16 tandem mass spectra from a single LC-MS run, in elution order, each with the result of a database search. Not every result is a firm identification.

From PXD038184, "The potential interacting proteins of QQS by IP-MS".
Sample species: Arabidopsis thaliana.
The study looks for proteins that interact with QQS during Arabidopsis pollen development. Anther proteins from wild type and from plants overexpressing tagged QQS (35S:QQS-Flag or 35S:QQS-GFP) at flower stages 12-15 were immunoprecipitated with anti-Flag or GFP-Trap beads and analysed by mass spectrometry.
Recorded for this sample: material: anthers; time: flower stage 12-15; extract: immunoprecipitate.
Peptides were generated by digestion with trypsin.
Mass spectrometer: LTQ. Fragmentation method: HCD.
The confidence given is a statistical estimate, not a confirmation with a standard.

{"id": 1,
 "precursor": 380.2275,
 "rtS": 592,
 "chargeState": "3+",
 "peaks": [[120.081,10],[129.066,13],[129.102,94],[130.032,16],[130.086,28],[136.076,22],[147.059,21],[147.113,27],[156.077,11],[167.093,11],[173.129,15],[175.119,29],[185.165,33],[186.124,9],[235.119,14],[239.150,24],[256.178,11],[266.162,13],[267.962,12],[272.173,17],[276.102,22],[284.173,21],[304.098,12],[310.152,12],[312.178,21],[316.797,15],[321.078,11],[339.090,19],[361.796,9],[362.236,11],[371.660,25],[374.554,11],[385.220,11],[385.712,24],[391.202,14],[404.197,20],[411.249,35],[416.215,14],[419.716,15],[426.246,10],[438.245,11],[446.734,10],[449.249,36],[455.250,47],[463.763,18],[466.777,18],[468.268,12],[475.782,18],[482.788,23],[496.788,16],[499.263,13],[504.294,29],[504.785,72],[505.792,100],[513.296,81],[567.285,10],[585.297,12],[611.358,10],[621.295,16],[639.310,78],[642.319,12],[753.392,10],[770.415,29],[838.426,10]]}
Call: LVRPTRPD[Carbamidomethyl]K
Confidence in the match: moderate, 75%
Ions assigned: 147.113 is y1; 416.215 is y3; 770.415 is y6; 385.712 is y6²⁺; 463.763 is y7²⁺; 513.296 is y8²⁺; 362.236 is b6²⁺; 496.788 is b8²⁺; 129.102 is y1-H2O; 130.086 is y1-NH3; 753.392 is y6-NH3; 455.250 is y7-NH3²⁺; 504.294 is y8-H2O²⁺; 504.785 is y8-NH3²⁺; 185.165 is a2; 374.554 is precursor-NH3³⁺

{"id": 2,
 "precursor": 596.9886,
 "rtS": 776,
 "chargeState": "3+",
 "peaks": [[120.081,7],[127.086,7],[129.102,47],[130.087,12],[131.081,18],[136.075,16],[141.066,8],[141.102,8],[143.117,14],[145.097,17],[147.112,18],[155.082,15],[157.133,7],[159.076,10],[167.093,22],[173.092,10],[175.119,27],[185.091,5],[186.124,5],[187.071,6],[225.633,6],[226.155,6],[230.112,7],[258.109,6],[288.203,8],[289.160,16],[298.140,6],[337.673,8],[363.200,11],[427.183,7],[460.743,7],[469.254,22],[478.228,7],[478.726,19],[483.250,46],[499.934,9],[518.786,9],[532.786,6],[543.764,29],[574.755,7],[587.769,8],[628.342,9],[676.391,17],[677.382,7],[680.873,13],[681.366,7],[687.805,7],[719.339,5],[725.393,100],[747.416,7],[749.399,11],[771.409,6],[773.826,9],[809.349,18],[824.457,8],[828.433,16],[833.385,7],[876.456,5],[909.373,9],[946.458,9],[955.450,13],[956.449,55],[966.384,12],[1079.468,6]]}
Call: KYHASAIH[Carbamidomethyl]VPGPEVAR
Confidence in the match: very low, 20%
Not ruled out: KYH[Carbamidomethyl]ASAIHVPGPEVAR, very low, 15%
Localization is not certain.
Ions assigned (top candidate): 175.119 is y1; 628.342 is y6; 725.393 is y7; 363.200 is y7²⁺; 824.457 is y8; 680.873 is y13²⁺; 749.399 is y14²⁺; 499.934 is y14³⁺; 771.409 is b7; 483.250 is b8²⁺; 532.786 is b9²⁺; 230.112 is int ASA; 136.075 is Y immonium

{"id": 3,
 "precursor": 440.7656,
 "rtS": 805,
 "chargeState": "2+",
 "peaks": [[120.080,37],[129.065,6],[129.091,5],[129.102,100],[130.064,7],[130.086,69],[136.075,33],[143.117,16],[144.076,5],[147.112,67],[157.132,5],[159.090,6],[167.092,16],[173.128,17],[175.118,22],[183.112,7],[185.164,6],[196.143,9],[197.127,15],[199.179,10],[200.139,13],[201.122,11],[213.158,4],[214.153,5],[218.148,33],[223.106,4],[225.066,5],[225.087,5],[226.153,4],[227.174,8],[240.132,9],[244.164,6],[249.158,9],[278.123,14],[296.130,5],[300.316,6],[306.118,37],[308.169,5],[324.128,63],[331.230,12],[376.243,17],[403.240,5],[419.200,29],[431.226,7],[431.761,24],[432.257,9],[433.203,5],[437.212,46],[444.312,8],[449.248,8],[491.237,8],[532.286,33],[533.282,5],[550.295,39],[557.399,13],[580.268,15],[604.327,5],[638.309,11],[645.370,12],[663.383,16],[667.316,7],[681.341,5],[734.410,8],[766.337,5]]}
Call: EH[Carbamidomethyl]ILLAK
Confidence in the match: moderate, 75%
Ions assigned: 147.112 is y1; 218.148 is y2; 331.230 is y3; 444.312 is y4; 557.399 is y5; 376.243 is y6²⁺; 324.128 is b2; 437.212 is b3; 550.295 is b4; 663.383 is b5; 734.410 is b6; 129.102 is y1-H2O; 130.086 is y1-NH3; 200.139 is y2-H2O; 201.122 is y2-NH3; 306.118 is b2-H2O; 419.200 is b3-H2O; 532.286 is b4-H2O; 645.370 is b5-H2O; 296.130 is a2; 431.761 is precursor-H2O²⁺; 199.179 is int IL-CO; 227.174 is int IL; 308.169 is int H[Carbamidomethyl]I

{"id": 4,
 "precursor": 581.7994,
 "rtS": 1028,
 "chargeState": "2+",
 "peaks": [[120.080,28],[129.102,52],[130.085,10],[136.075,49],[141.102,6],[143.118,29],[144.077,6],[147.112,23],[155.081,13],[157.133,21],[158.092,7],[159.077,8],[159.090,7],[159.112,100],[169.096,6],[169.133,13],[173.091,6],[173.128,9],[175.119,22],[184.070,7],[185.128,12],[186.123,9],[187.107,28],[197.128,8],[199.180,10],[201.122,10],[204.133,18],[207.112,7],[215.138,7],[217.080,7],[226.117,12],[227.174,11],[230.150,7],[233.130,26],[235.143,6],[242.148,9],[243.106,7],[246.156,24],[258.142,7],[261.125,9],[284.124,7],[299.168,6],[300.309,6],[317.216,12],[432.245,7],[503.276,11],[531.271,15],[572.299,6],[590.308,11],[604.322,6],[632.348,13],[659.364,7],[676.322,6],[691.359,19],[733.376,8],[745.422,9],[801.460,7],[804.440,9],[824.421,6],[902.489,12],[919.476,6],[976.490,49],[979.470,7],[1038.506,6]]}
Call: SVGDLTSAD[Carbamidomethyl]LK
Confidence in the match: low, 50%
Ions assigned: 147.112 is y1; 432.245 is y3; 503.276 is y4; 590.308 is y5; 691.359 is y6; 804.440 is y7; 919.476 is y8; 976.490 is y9; 187.107 is b2; 129.102 is y1-H2O; 130.085 is y1-NH3; 572.299 is y5-H2O; 169.096 is b2-H2O; 226.117 is b3-H2O; 159.112 is a2

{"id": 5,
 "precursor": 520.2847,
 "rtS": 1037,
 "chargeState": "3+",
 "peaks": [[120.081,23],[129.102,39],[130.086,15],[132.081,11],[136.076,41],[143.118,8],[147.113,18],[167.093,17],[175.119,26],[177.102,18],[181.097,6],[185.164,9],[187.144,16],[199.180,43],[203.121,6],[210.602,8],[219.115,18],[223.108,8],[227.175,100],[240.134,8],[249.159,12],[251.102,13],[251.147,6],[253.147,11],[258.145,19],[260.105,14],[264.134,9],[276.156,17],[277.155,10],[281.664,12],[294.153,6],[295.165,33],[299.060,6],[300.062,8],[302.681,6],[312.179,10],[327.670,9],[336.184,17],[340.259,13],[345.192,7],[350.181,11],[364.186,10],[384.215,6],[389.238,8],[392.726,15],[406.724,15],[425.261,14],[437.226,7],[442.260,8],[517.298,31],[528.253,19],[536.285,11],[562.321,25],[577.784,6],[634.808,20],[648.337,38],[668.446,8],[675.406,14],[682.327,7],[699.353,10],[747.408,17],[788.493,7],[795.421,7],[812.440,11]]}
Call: KNH[Carbamidomethyl]VYLVMGAIEK
Confidence in the match: low, 45%
Not ruled out: [Carbamidomethyl]-KNHVYLVMGAIEK, very low, 25%
Localization is not certain.
Ions assigned (top candidate): 147.113 is y1; 276.156 is y2; 389.238 is y3; 517.298 is y5; 648.337 is y6; 747.408 is y7; 437.226 is b3; 219.115 is b3²⁺; 699.353 is b5; 350.181 is b5²⁺; 812.440 is b6; 406.724 is b6²⁺; 129.102 is y1-H2O; 130.086 is y1-NH3; 258.145 is y2-H2O; 442.260 is y4-H2O; 210.602 is b3-NH3²⁺; 682.327 is b5-NH3; 795.421 is b6-NH3; 260.105 is int MGA; 136.076 is Y immonium

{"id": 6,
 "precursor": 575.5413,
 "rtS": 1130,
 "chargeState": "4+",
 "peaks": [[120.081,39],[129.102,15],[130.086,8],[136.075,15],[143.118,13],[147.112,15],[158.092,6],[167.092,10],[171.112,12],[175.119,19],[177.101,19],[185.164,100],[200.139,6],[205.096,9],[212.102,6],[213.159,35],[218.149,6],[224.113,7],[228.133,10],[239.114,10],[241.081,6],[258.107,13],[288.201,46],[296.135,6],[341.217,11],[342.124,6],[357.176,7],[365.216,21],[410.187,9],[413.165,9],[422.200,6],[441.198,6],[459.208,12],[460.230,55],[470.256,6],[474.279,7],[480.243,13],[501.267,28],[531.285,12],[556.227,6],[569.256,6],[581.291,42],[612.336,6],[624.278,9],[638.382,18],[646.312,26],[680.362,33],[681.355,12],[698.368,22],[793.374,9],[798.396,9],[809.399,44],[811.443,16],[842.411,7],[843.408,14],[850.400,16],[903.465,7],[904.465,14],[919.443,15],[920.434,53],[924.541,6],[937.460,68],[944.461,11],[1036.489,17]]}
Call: [Carbamidomethyl]-THAISHDAGYHQLISHWLR
Confidence in the match: very low, 25%
Not ruled out: TH[Carbamidomethyl]AISHDAGYHQLISHWLR, very low, 25%; THAISH[Carbamidomethyl]DAGYHQLISHWLR, very low, 15%
Localization is not certain.
Ions assigned (top candidate): 175.119 is y1; 288.201 is y2; 474.279 is y3; 698.368 is y5; 811.443 is y6; 924.541 is y7; 798.396 is y13²⁺; 296.135 is b2; 410.187 is b7²⁺; 624.278 is b11²⁺; 459.208 is b12³⁺; 158.092 is y1-NH3; 680.362 is y5-H2O; 681.355 is y5-NH3; 136.075 is Y immonium

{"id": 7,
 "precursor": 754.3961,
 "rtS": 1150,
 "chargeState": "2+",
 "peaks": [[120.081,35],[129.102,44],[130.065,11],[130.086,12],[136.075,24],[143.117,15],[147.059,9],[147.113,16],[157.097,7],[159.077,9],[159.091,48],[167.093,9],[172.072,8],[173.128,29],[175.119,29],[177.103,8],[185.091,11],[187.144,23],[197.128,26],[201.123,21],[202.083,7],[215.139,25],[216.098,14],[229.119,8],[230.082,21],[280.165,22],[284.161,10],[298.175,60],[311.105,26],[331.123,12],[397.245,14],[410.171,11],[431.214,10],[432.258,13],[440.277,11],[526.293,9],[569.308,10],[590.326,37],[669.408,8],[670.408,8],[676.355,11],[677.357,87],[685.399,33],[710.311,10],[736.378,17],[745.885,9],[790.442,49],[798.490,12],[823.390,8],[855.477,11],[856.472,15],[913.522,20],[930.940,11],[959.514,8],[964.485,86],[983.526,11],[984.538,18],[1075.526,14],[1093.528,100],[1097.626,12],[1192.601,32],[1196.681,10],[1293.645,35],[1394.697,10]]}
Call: ITTVEC[Propionamide]LSGTGSLR
Confidence in the match: high, 90%
Modified residues: propionamide on C6 | Theoretical neutral mass: 1506.7712 Da
Ions assigned: 175.119 is y1; 432.258 is y4; 590.326 is y6; 677.357 is y7; 790.442 is y8; 964.485 is y9; 1093.528 is y10; 1192.601 is y11; 1293.645 is y12; 1394.697 is y13; 215.139 is b2; 1075.526 is y10-H2O; 197.128 is b2-H2O; 298.175 is b3-H2O; 397.245 is b4-H2O; 526.293 is b5-H2O; 187.144 is a2; 745.885 is precursor-NH3²⁺; 159.077 is int GT; 173.128 is int TV-CO; 201.123 is int TV; 216.098 is int GTG; 229.119 is int VE; 431.214 is int TTVE

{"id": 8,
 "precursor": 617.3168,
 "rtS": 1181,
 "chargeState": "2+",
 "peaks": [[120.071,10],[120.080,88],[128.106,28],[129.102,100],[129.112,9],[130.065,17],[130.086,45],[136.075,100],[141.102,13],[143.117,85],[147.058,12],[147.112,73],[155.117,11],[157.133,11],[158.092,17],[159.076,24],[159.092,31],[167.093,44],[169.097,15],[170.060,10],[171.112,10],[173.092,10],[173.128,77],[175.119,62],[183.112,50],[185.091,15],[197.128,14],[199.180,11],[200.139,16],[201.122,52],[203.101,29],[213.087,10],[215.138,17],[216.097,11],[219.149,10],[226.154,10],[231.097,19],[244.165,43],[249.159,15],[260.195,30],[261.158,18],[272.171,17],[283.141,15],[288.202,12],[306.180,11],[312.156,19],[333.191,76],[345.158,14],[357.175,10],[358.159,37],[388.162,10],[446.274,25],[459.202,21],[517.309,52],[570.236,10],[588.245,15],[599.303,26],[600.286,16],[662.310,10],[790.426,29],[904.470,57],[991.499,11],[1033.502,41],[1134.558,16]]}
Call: VTENC[Propionamide]VAIWK
Confidence in the match: moderate, 75%
Ions assigned: 147.112 is y1; 333.191 is y2; 446.274 is y3; 517.309 is y4; 790.426 is y6; 904.470 is y7; 1033.502 is y8; 1134.558 is y9; 201.122 is b2; 129.102 is y1-H2O; 130.086 is y1-NH3; 183.112 is b2-H2O; 312.156 is b3-H2O; 173.128 is a2; 345.158 is int C[Propionamide]VA; 388.162 is int NC[Propionamide]V; 459.202 is int NC[Propionamide]VA; 159.092 is W immonium

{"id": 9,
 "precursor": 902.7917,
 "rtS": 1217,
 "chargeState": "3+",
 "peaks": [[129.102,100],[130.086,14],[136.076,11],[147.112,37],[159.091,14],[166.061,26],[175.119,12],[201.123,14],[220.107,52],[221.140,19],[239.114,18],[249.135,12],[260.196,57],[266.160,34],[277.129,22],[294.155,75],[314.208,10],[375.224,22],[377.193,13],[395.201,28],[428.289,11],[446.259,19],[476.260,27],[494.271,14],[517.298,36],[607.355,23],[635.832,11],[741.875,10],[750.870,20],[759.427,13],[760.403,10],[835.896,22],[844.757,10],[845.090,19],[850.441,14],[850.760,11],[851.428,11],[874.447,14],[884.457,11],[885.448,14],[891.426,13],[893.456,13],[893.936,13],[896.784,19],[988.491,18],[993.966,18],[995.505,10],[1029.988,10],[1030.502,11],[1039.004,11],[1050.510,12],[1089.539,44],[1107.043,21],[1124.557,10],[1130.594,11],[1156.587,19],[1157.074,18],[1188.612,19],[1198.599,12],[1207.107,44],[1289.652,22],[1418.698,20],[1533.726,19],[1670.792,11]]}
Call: VH[Carbamidomethyl]TVLISTQHDETVTNDEIAADLK
Confidence in the match: moderate, 70%
Ions assigned: 147.112 is y1; 260.196 is y2; 375.224 is y3; 446.259 is y4; 517.298 is y5; 759.427 is y7; 874.447 is y8; 988.491 is y9; 1089.539 is y10; 1188.612 is y11; 1289.652 is y12; 1418.698 is y13; 1533.726 is y14; 1670.792 is y15; 835.896 is y15²⁺; 993.966 is y18²⁺; 1050.510 is y19²⁺; 1107.043 is y20²⁺; 1156.587 is y21²⁺; 1207.107 is y22²⁺; 294.155 is b2; 395.201 is b3; 494.271 is b4; 607.355 is b5; 1039.004 is b18²⁺; 129.102 is y1-H2O; 130.086 is y1-NH3; 891.426 is y16-NH3²⁺; 1198.599 is y22-NH3²⁺; 377.193 is b3-H2O; 476.260 is b4-H2O; 635.832 is b11-H2O²⁺; 750.870 is b13-H2O²⁺; 851.428 is b15-NH3²⁺; 1029.988 is b18-H2O²⁺; 266.160 is a2; 896.784 is precursor-H2O³⁺; 201.123 is int TV; 314.208 is int TVL

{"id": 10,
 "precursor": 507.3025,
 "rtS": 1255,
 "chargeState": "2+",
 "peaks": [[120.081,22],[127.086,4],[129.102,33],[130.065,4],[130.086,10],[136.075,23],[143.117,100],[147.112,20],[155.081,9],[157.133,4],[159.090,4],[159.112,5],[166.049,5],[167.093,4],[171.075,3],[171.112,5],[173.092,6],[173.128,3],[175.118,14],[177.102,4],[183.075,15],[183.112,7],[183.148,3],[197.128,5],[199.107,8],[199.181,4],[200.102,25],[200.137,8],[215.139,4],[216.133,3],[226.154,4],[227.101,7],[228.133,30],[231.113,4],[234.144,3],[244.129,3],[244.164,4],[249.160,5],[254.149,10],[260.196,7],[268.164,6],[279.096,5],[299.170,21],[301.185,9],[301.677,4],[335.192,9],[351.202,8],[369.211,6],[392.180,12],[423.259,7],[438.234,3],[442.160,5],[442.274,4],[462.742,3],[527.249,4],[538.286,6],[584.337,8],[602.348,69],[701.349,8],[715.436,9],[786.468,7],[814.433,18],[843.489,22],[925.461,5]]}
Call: [Carbamidomethyl]-LGALPGLTSK
Confidence in the match: high, 85%
Modified residues: carbamidomethylation on the N-terminus | Theoretical neutral mass: 1012.5917 Da | Organism: Arabidopsis thaliana
Ions assigned: 147.112 is y1; 234.144 is y2; 335.192 is y3; 602.348 is y6; 301.677 is y6²⁺; 715.436 is y7; 786.468 is y8; 843.489 is y9; 171.112 is b1; 228.133 is b2; 299.170 is b3; 129.102 is y1-H2O; 130.086 is y1-NH3; 216.133 is y2-H2O; 584.337 is y6-H2O; 143.117 is a1; 200.137 is a2; 127.086 is int PG-CO; 155.081 is int PG; 197.128 is int LT-H2O; 215.139 is int LT; 268.164 is int LPG; 369.211 is int PGLT

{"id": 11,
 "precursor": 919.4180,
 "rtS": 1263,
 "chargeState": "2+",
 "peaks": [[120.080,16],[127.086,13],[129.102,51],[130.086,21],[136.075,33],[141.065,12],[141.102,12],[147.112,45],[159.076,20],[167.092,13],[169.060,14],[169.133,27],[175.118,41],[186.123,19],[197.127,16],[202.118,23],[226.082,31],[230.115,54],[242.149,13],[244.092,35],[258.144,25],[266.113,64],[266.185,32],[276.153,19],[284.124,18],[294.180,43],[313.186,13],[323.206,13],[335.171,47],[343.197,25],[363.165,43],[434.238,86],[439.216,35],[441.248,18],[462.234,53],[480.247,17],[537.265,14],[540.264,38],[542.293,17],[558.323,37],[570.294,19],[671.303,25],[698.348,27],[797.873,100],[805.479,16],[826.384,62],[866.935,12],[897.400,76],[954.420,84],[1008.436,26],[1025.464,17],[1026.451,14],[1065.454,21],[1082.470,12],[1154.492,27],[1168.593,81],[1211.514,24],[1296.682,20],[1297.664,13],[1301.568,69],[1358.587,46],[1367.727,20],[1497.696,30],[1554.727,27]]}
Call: EGPPVFEQPE[Carbamidomethyl]MTYEK
Confidence in the match: low, 40%
Not ruled out: EGPPVFE[Carbamidomethyl]QPEMTYEK, very low, 35%
Localization is not certain.
Ions assigned (top candidate): 147.112 is y1; 276.153 is y2; 439.216 is y3; 540.264 is y4; 671.303 is y5; 954.420 is y7; 1082.470 is y8; 1211.514 is y9; 1358.587 is y10; 826.384 is y13²⁺; 284.124 is b3; 480.247 is b5; 129.102 is y1-H2O; 130.086 is y1-NH3; 258.144 is y2-H2O; 1065.454 is y8-NH3; 169.060 is b2-H2O; 266.113 is b3-H2O; 363.165 is b4-H2O; 462.234 is b5-H2O; 159.076 is a2; 294.180 is int PPV; 441.248 is int PPVF; 570.294 is int PPVFE; 698.348 is int PPVFEQ; 120.080 is F immonium; 136.075 is Y immonium

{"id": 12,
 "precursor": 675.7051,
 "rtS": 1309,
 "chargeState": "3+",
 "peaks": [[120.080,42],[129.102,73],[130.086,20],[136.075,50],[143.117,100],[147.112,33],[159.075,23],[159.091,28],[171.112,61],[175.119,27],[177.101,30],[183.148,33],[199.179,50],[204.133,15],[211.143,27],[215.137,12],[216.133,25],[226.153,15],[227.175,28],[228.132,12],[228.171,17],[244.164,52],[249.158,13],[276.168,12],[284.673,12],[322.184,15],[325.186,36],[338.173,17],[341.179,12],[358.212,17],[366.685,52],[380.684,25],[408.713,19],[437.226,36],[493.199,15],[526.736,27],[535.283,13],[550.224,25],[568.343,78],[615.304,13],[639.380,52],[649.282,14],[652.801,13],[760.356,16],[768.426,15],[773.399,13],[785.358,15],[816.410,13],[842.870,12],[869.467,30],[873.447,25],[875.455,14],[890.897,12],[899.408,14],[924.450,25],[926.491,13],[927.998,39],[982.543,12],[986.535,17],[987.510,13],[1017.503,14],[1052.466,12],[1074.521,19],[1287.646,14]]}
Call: VAPEEHPILLTE[Carbamidomethyl]APLNPK
Confidence in the match: very low, 35%
Ions assigned: 147.112 is y1; 244.164 is y2; 568.343 is y5; 284.673 is y5²⁺; 639.380 is y6; 926.491 is y8; 927.998 is y16²⁺; 171.112 is b2; 760.356 is b7; 380.684 is b7²⁺; 873.447 is b8; 437.226 is b8²⁺; 986.535 is b9; 129.102 is y1-H2O; 130.086 is y1-NH3; 226.153 is y2-H2O; 341.179 is y3-NH3; 143.117 is a2; 325.186 is int PLN; 493.199 is int PEEH

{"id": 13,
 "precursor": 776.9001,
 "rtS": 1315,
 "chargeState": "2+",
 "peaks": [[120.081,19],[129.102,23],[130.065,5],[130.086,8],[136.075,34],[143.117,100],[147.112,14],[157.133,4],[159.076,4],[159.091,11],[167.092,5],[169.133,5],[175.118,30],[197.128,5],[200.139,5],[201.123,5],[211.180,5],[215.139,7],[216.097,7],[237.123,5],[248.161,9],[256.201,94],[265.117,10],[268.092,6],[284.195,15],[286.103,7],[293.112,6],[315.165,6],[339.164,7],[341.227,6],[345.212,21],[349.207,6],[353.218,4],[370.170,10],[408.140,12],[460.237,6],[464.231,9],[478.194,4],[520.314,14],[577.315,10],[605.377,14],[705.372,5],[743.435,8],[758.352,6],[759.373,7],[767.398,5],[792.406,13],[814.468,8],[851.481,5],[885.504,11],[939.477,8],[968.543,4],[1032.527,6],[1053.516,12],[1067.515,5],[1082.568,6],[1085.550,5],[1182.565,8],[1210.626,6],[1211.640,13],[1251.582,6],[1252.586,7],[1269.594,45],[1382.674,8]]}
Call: [Carbamidomethyl]-LLSENFSQLDTTK
Confidence in the match: moderate, 70%
Ions assigned: 147.112 is y1; 248.161 is y2; 349.207 is y3; 464.231 is y4; 577.315 is y5; 705.372 is y6; 792.406 is y7; 939.477 is y8; 1053.516 is y9; 1182.565 is y10; 1269.594 is y11; 1382.674 is y12; 284.195 is b2; 129.102 is y1-H2O; 130.086 is y1-NH3; 1251.582 is y11-H2O; 353.218 is b3-H2O; 143.117 is a1; 256.201 is a2; 201.123 is int LS; 216.097 is int SQ; 478.194 is int SENF; 120.081 is F immonium; 1252.586 is y11-H2O isotope

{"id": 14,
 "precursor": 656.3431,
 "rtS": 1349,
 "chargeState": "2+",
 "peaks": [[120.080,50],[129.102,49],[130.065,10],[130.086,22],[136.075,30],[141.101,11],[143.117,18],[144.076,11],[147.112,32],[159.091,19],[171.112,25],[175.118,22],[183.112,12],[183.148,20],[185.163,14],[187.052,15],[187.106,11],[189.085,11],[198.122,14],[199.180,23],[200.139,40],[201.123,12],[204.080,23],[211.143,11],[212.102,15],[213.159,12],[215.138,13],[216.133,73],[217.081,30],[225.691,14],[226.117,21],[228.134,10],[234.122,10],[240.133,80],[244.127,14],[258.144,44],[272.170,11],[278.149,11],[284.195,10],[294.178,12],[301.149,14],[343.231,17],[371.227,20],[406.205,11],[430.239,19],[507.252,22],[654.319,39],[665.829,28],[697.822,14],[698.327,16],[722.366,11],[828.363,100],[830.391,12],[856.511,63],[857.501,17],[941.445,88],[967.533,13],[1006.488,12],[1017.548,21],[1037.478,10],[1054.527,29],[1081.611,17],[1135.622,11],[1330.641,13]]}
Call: ASVIIC[Propionamide]FTSSGR
Confidence in the match: high, 90%
Modified residues: propionamide on C6 | Theoretical neutral mass: 1310.6653 Da
Ions assigned: 175.118 is y1; 406.205 is y4; 507.252 is y5; 654.319 is y6; 828.363 is y7; 941.445 is y8; 1054.527 is y9; 258.144 is b3; 371.227 is b4; 240.133 is b3-H2O; 343.231 is a4; 120.080 is F immonium

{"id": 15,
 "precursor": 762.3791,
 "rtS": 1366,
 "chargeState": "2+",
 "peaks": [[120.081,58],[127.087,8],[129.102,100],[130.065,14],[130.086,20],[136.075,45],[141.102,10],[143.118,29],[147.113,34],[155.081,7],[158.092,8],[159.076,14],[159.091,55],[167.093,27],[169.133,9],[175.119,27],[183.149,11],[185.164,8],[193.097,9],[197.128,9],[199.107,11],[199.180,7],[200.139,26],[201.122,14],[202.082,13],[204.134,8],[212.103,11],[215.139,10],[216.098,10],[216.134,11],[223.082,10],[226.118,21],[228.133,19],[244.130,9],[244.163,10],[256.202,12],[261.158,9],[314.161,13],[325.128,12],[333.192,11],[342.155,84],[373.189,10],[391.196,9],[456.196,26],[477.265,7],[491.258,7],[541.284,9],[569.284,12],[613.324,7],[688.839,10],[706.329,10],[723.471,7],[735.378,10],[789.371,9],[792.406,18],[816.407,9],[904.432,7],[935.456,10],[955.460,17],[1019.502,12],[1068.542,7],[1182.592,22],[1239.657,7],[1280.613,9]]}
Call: FH[Carbamidomethyl]NIYGPFGTWK
Confidence in the match: moderate, 70%
Ions assigned: 147.113 is y1; 333.192 is y2; 491.258 is y4; 735.378 is y6; 792.406 is y7; 955.460 is y8; 1068.542 is y9; 1182.592 is y10; 688.839 is y11²⁺; 342.155 is b2; 456.196 is b3; 569.284 is b4; 789.371 is b6; 129.102 is y1-H2O; 130.086 is y1-NH3; 314.161 is a2; 541.284 is a4; 127.087 is int GP-CO; 155.081 is int GP; 159.076 is int GT; 200.139 is int NI-CO; 228.133 is int NI; 391.196 is int NIY; 120.081 is F immonium; 136.075 is Y immonium; 159.091 is W immonium

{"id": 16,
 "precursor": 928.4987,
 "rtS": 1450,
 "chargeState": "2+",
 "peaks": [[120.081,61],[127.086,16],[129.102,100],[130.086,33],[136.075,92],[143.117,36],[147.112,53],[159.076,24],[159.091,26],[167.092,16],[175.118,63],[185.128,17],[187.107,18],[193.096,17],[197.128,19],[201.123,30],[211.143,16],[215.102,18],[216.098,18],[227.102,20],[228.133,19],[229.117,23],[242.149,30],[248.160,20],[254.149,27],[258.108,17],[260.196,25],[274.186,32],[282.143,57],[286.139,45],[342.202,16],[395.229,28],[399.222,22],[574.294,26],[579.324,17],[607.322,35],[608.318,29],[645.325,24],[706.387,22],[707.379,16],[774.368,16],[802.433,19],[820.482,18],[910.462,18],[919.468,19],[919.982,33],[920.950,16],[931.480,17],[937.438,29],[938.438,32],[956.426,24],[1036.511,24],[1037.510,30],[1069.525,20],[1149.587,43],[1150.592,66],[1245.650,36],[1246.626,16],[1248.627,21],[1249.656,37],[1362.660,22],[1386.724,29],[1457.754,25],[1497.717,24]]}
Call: DVALAHVLVYEAPSASGR as its M+1 isotope
Confidence in the match: high, 90%
Modified residues: none | Theoretical neutral mass: 1853.9636 Da
Ions assigned: 175.118 is y1; 574.294 is y6; 645.325 is y7; 774.368 is y8; 937.438 is y9; 1036.511 is y10; 1149.587 is y11; 215.102 is b2; 286.139 is b3; 399.222 is b4; 607.322 is b6; 706.387 is b7; 187.107 is a2; 579.324 is a6; 919.468 is precursor-NH3²⁺; 216.098 is int ASG; 136.075 is Y immonium; 938.438 is y9 isotope; 1037.510 is y10 isotope; 1150.592 is y11 isotope